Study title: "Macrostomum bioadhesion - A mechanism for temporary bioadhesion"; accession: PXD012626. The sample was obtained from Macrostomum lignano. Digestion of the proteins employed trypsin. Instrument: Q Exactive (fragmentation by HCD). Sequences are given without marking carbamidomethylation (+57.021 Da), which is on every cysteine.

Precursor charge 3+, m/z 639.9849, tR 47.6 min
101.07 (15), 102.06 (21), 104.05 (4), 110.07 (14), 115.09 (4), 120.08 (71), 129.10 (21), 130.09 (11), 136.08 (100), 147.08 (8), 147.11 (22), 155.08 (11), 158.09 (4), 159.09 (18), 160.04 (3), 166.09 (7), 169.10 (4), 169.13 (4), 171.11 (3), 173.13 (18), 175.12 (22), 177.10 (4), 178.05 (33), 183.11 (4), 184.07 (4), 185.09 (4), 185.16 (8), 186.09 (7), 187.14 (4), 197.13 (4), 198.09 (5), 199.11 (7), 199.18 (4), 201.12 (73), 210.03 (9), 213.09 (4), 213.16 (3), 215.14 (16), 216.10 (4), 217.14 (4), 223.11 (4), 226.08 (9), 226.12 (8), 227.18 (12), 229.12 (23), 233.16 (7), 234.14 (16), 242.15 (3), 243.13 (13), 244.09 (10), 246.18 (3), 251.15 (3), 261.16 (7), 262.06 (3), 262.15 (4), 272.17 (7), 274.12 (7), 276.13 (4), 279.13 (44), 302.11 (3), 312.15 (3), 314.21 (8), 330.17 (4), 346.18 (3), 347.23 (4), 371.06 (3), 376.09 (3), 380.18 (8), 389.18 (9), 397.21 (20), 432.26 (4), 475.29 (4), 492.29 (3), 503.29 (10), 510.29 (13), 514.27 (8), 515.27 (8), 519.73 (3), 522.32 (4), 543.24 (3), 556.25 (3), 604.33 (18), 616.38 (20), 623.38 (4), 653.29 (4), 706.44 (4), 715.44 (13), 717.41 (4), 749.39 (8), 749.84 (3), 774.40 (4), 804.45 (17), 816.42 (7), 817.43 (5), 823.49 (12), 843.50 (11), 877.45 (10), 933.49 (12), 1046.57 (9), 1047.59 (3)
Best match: DLENANSQLESLEQTVK
P(correct): 99%
Modified residues: none
Calculated monoisotopic mass: 1916.9327 Da
Backbone bonds with an ion: 11 of 16
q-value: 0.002
Precursor neutral mass: 1916.933 Da
Labelled peaks:
147.11	y1
246.18	y2
347.23	y3
475.29	y4
604.33	y5
717.41	y6
804.45	y7
933.49	y8
1046.57	y9
229.12	b2
543.24	b5
129.10	y1-H2O
130.09	y1-NH3
515.27	y9-NH3++
201.12	a2
330.17	a3
101.07	immonium Q
102.06	immonium E